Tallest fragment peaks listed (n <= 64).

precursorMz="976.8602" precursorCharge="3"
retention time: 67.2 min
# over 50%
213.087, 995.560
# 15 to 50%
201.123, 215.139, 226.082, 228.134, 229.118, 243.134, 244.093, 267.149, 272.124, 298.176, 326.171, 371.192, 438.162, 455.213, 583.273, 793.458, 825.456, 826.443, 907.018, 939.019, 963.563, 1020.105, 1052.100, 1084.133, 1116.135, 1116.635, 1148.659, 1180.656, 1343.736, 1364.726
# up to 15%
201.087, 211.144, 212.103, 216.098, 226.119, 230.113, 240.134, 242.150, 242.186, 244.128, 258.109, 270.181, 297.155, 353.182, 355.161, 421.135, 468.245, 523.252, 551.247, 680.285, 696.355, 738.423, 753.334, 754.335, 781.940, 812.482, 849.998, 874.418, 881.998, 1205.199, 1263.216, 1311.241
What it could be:
1. ENPDIEQLLNLSSPIYRLELLM(ox)VGR (fairly high)
Mods: oxidation on M22 | Molecular formula: C129H214N34O41S | Calculated monoisotopic mass: 2927.5426 Da | Precursor error: +5.5 ppm | Backbone bonds with an ion: 10 of 24 | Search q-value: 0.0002 | Protein: T-protein (tyrA, B6EGC4) | Position in protein: 270-294 | Taxon: Aliivibrio salmonicida | Observed mass: 2927.559 Da
Assignments: 216.10 -> a2; 226.08 -> b2-H2O; 244.09 -> b2; 272.12 -> internal-SSP; 298.18 -> internal-SPI; 326.17 -> internal-PDI; 353.18 -> internal-IEQ-H2O; 371.19 -> internal-IEQ; 438.16 -> b4-H2O; 455.21 -> internal-PDIE; 551.25 -> b5-H2O; 583.27 -> internal-PDIEQ; 680.29 -> b6-H2O; 696.36 -> internal-PDIEQL; 738.42 -> y12^2+; 781.94 -> y13^2+; 793.46 -> y14-CH4SO^2+; 825.46 -> y14^2+; 850.00 -> y15-CH4SO^2+; 882.00 -> y15^2+; 907.02 -> y16-CH4SO^2+; 939.02 -> y16^2+; 963.56 -> y17-CH4SO^2+; 995.56 -> y17^2+; 1020.11 -> y18-CH4SO^2+; 1052.10 -> y18^2+; 1084.13 -> y19-CH4SO^2+; 1116.14 -> y19^2+; 1116.64 -> y19^2+ M+1; 1148.66 -> y20-CH4SO^2+; 1180.66 -> y20^2+

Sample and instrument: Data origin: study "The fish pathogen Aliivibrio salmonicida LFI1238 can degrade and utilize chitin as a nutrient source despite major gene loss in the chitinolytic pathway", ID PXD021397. The sample material stems from Aliivibrio salmonicida LFI1238. The sample: strain: LFI1238; medium: minimal medium with 1% beta-chitin as sole carbon source; time: mid-exponential phase. Protease used: trypsin. Peptides were fragmented with HCD and the spectra were recorded on Q Exactive.